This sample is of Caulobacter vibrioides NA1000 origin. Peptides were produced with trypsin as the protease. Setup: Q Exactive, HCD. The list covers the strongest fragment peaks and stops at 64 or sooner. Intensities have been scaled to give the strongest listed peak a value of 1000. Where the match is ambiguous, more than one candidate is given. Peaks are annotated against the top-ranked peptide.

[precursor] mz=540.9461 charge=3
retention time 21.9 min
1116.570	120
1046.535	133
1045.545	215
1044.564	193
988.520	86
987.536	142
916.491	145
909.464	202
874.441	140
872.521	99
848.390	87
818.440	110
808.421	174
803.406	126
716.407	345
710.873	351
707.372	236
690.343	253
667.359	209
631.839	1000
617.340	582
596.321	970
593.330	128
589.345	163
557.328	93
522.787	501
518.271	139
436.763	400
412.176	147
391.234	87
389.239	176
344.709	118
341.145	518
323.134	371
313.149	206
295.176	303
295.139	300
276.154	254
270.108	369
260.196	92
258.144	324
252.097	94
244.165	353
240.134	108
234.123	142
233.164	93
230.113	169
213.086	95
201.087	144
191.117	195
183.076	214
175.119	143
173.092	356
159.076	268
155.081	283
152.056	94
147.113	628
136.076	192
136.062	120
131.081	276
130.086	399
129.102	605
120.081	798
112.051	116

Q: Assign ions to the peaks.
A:
147.113,y1 +K
276.154,y2 +E
389.239,y3 +L
872.521,y7
436.763,y7^2
987.536,y8 +D
1044.564,y9 +G
522.787,y9^2
596.321,y10^2 +F
631.839,y11^2 +A
667.359,y12^2 +A
710.873,y13^2 +S
201.087,b2 +EA
129.102,y1-18
130.086,y1-17
258.144,y2-18
183.076,b2-18
270.108,b3-18
341.145,b4-18
173.092,a2
131.081,int(AS-28)
159.076,int(AS)
230.113,int(ASA)
120.081,imm. F

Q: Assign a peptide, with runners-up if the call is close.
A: EASAAFGDDRVLLEK (confidence 99%)